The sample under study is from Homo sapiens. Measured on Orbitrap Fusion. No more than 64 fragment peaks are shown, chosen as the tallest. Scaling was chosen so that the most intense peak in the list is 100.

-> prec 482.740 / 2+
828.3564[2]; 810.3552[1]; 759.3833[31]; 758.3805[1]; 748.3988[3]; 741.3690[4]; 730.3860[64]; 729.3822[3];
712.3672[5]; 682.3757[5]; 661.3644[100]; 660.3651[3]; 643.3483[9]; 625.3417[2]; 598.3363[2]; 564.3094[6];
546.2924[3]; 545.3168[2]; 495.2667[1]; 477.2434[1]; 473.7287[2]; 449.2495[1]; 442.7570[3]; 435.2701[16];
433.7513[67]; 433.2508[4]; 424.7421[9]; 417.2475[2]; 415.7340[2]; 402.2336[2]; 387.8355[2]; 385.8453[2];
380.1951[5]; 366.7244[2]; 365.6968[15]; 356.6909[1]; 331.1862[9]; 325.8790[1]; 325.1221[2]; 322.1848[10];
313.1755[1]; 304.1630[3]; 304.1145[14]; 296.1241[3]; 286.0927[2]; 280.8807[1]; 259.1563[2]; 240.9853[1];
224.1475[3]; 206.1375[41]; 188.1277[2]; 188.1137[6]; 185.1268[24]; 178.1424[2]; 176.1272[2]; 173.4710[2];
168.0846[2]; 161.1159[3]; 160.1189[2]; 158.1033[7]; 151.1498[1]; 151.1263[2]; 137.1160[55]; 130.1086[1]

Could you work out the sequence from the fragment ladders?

Precursor m/z 482.740, charge 2+, neutral mass 963.465 Da.

Series: y; read from: C-terminus; start: water plus a proton (19.018):
y1 185.1268: +166.1090 = R(+10.01)
y2 322.1848: +137.0580 = H
y3 435.2701: +113.0853 = L/I
y4 564.3094: +129.0393 = E
y5 661.3644: +97.0550 = P
y6 828.3564: +166.9920 = S(+79.97)
Delta mass, final y ion to intact peptide (MH+): 136.12 = K(+8.01)

K[+8.0142]S[+79.9663]PEIHR[+10.0083] matches; calculated mass 963.466 Da. Caveat: nothing in these steps tells L from I.

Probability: 99%
Fragment ions: [(185.1268, "y1 +R[+10.0083]"), (322.1848, "y2 +H"), (435.2701, "y3 +I"), (564.3094, "y4 +E"), (661.3644, "y5 +P"), (331.1862, "y5++"), (828.3564, "y6 +S[+79.9663]"), (304.1145, "b2 +K[+8.0142]S[+79.9663]"), (643.3483, "y5-H2O"), (730.3860, "y6-H3PO4"), (810.3552, "y6-H2O"), (365.6968, "y6-H3PO4++"), (206.1375, "b2-H3PO4"), (545.3168, "b5-H3PO4"), (682.3757, "b6-H3PO4"), (433.7513, "p-H3PO4++"), (473.7287, "p-H2O++"), (380.1951, "int EIH"), (477.2434, "int PEIH")]